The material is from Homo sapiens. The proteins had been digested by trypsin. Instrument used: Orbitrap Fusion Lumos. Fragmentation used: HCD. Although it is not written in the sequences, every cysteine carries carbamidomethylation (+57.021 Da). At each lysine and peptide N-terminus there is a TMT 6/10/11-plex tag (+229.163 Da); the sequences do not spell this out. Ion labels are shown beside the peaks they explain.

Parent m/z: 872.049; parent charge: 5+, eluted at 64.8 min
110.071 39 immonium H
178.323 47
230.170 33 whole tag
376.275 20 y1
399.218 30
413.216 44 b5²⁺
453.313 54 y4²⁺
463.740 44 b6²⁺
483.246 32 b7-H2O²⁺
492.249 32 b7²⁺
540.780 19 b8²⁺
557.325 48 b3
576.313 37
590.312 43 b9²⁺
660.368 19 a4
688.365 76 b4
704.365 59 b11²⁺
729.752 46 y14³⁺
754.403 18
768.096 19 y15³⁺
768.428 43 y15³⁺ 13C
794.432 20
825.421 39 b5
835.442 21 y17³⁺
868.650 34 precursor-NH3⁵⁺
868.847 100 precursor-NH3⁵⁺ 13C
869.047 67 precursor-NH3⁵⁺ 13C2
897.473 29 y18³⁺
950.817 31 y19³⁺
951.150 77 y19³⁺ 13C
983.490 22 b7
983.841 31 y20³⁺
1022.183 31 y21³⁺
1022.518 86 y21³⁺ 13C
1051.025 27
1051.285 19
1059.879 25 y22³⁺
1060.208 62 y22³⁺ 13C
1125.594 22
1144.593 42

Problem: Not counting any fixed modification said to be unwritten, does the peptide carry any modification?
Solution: Negative.

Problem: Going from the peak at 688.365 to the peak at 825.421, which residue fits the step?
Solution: The spacing of 137.056 matches histidine (H), whose residue mass is 137.059.

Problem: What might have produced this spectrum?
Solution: AQQMHTGPVLDVCWSDDGSKVFTASCDKTAK (high, 99%)

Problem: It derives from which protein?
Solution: mRNA export factor RAE1 (RAE1, P78406), residues 81 to 111.

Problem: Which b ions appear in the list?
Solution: b3, b4, b5, b6, b7, b8, b9 and b11.

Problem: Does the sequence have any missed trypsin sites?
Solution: Missed after K20 and K28; count 2.